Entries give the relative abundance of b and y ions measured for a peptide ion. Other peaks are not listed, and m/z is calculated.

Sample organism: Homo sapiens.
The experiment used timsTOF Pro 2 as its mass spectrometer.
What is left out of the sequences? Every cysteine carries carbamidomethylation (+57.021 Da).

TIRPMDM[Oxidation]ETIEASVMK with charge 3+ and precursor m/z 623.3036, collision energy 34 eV
278.153;340 [y(2)] | 357.684;289 [b(6)++] | 371.240;406 [b(3)] | 377.222;325 [y(3)] | 389.212;497 [y(7)++]
464.254;218 [y(4)] | 495.723;659 [b(8)++] | 535.291;274 [y(5)] | 599.333;385 [b(5)] | 635.289;330 [y(11)++]
664.333;999 [y(6)] | 714.360;411 [b(6)] | 777.417;467 [y(7)] | 827.386;416 [y(14)++] | 861.396;467 [b(7)]
861.399;441 [b(15)++] | 878.465;512 [y(8)] | 990.438;249 [b(8)] | 1007.508;274 [y(9)] | 1091.486;233 [b(9)]
1204.570;340 [b(10)]

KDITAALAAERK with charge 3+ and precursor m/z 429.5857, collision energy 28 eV
287.669;290 [y(5)++] | 303.214;130 [y(2)] | 357.213;334 [b(3)] | 379.730;160 [y(7)++] | 415.248;252 [y(8)++]
428.250;290 [b(9)++] | 432.257;273 [y(3)] | 458.261;358 [b(4)] | 503.294;409 [y(4)] | 522.314;389 [y(10)++]
529.298;453 [b(5)] | 574.331;713 [y(5)] | 600.335;999 [b(6)] | 687.415;532 [y(6)] | 713.419;164 [b(7)]
758.452;300 [y(7)] | 784.456;201 [b(8)] | 829.489;320 [y(8)] | 930.537;157 [y(9)]

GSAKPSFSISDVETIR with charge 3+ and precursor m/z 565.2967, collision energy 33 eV
389.251;398 [y(3)] | 438.235;430 [b(9)++] | 441.246;202 [b(5)] | 518.293;803 [y(4)] | 617.362;702 [y(5)]
675.346;468 [b(7)] | 732.389;373 [y(6)] | 762.378;348 [b(8)] | 819.421;999 [y(7)] | 875.462;285 [b(9)]
932.505;234 [y(8)] | 1019.537;278 [y(9)] | 1077.521;379 [b(11)] | 1176.589;202 [b(12)]

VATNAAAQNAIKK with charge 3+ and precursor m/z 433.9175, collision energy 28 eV
459.329;760 [y(4)] | 514.796;999 [y(10)++] | 528.278;661 [b(6)] | 573.372;844 [y(5)] | 701.430;295 [y(6)]
772.468;760 [y(7)] | 843.505;746 [y(8)] | 914.542;886 [y(9)]